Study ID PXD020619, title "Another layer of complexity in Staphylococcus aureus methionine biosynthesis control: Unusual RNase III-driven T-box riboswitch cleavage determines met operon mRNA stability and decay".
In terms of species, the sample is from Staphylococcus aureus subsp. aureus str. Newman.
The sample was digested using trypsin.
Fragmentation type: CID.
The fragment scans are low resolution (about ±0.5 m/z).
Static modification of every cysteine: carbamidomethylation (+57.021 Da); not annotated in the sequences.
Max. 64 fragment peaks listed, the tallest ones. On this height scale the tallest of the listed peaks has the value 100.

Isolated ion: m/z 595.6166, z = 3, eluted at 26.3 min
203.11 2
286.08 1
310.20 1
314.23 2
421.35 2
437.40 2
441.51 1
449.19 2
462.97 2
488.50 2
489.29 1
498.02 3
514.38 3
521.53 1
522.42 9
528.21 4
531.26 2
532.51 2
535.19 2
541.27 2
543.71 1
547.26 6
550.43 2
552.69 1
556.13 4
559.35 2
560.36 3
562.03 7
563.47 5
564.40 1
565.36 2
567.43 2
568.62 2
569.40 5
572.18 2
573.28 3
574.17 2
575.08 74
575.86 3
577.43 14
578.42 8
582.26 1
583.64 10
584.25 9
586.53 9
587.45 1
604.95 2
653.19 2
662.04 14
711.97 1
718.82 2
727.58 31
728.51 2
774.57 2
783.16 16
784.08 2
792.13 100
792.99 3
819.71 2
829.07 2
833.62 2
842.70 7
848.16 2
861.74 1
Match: TTEMNDVTNHQPNRK
Assignment confidence: 99%
Lower-ranked matches: n/a
Source protein: Uncharacterized protein (NWMN_2202, A0A0H3KA25)
Organism: Staphylococcus aureus
Measured neutral mass: 1783.828 Da
Residues the ladder does not order: D6-V7, T8-Q11, P12-K15
Ion assignments: 514.38 -> y4 | 498.02 -> y8++ | 604.95 -> y10++ +DV | 662.04 -> y11++ +N | 727.58 -> y12++ +M | 792.13 -> y13++ +E | 203.11 -> b2 +TT | 577.43 -> b5 +EMN | 783.16 -> y13-H2O++ | 522.42 -> y13-H2O+++